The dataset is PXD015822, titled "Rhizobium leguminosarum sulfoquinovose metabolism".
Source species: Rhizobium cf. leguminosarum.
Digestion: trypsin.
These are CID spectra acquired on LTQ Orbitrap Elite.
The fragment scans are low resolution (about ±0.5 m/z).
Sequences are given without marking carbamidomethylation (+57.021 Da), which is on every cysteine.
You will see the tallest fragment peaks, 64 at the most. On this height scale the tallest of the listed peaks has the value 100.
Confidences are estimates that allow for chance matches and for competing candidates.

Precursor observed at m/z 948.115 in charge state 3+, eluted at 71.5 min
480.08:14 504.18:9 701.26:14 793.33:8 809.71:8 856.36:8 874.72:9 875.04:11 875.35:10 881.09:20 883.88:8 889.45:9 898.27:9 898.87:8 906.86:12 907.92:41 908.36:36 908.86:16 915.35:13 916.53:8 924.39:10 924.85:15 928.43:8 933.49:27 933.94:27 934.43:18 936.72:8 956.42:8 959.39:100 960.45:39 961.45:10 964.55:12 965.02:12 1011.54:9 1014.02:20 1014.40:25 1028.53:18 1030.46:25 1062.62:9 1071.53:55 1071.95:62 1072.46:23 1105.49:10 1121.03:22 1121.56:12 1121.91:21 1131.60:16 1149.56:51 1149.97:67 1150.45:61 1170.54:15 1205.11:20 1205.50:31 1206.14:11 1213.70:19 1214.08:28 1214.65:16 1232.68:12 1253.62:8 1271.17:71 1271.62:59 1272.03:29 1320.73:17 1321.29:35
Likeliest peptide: AMVDQGVDVLTQHTDTTAPMQVAEER
Estimated probability: 0.99
Modifications: none
Elemental formula: C117H192N34O44S2
Calculated mass: 2841.3273 Da
Share of listed intensity explained: 48%
Bond coverage: 15 of 25
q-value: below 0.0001
Order not shown by the fragments: A1-M2, G6-V7, T11-Q12, H13-D15, P19-V22, E24-R26
Fragment assignments:
m/z 504.18: y(4)
m/z 701.26: b(7)
m/z 793.33: y(14) 2+
m/z 809.71: y(22) 3+
m/z 856.36: b(16) 2+
m/z 881.09: y(24) 3+
m/z 898.87: y(16)-H2O 2+
m/z 906.86: b(17) 2+
m/z 907.92: y(16) 2+
m/z 915.35: b(9)
m/z 916.53: b(9) 13C
m/z 959.39: y(8)
m/z 960.45: y(8) 13C
m/z 964.55: y(17) 2+
m/z 1011.54: b(10)-NH3
m/z 1014.40: y(18) 2+
m/z 1028.53: b(10)
m/z 1030.46: y(9)
m/z 1071.95: y(19) 2+
m/z 1131.60: y(10)
m/z 1149.97: y(21) 2+
m/z 1170.54: b(22) 2+
m/z 1205.50: b(23) 2+
m/z 1214.08: y(22) 2+
m/z 1232.68: y(11)
m/z 1271.17: y(23) 2+
m/z 1320.73: y(24) 2+